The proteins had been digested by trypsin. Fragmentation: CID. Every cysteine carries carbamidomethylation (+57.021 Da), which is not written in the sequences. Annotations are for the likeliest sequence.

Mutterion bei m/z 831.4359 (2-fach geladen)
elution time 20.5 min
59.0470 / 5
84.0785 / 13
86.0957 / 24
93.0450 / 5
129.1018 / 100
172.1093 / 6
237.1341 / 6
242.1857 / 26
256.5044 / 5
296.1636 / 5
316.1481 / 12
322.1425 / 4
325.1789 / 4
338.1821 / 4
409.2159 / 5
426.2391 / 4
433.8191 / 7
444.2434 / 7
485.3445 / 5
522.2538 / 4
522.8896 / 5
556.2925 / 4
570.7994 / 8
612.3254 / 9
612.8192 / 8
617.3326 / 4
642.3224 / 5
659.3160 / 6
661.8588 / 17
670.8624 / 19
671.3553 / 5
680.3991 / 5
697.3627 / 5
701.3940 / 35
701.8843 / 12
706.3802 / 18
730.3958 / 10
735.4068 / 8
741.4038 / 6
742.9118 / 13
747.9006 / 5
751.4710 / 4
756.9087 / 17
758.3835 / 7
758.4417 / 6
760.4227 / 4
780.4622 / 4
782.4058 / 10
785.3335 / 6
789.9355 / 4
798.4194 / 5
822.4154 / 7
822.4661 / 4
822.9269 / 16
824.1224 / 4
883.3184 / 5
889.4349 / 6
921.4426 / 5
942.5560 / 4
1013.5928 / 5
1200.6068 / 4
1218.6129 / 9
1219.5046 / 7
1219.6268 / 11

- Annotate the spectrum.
  322.1425 y3 +ATM | 522.2538 y5 +TV | 659.3160 y6 +H | 758.3835 y7 +V | 921.4426 y8 +Y | 1218.6129 y11 +PSL | 730.3958 y13^2 +LK | 316.1481 b3 +SDL | 444.2434 b4 +K | 741.4038 b7 +PSL | 570.7994 b10^2 +YVH | 670.8624 b12^2 +TV | 706.3802 b13^2 +A | 756.9087 b14^2 +T | 1200.6068 y11-H2O | 426.2391 b4-H2O | 612.3254 b11-H2O^2 | 612.8192 b11-NH3^2 | 661.8588 b12-H2O^2 | 747.9006 b14-H2O^2 | 822.4154 precursor-H2O^2 | 822.9269 precursor-NH3^2 | 338.1821 VHT internal | 409.2159 HTVA internal | 697.3627 PSLYVH internal | 86.0957 imm. L/I | 1219.6268 y11+i

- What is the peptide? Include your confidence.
  SDLKPSLYVHTVATM (high)